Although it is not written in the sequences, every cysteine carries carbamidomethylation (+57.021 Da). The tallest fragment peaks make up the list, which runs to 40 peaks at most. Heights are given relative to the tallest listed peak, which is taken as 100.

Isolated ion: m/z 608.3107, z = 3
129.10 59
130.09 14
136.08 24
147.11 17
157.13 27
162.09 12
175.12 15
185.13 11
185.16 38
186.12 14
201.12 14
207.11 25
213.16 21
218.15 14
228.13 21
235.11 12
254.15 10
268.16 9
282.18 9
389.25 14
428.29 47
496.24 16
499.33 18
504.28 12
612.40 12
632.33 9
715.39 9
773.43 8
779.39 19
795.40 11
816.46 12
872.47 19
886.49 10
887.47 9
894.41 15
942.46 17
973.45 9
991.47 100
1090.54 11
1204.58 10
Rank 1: FSGTILNVPDTSDNSKK 0.90
PTMs: none | Elemental formula: C78H127N21O29 | Calculated mass: 1821.9109 Da | Mass error: -0.3 ppm | Cleavages seen: 7 of 16 | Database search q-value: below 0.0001 | Protein match: Serine/threonine-protein kinase MRCK beta (Cdc42bpb, Q7TT50) | Location: 1531-1547 | Protein's organism: Mus musculus | Observed mass: 1821.910 Da | Order not fixed by the main ion series: F1-S2, G3-L6, T11-K16
Labelled peaks: 129.10: y1-H2O+; 130.09: y1-NH3+; 147.11: y1+; 207.11: a2+; 235.11: b2+; 496.24: y9++; 779.39: y7+; 894.41: y8+; 973.45: y9-H2O+; 991.47: y9+; 1090.54: y10+; 1204.58: y11+

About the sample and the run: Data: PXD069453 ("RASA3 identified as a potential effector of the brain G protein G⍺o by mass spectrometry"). The sample derives from Mus musculus. Conditions of this sample: material: whole brain lysate immunoprecipitate; treatment: anti-Gαo IP, GTPγS; dose: 100 µM nucleotide; extract: gel plug in-gel tryptic digest. Cleavage enzyme: trypsin. The instrument was Q Exactive Plus.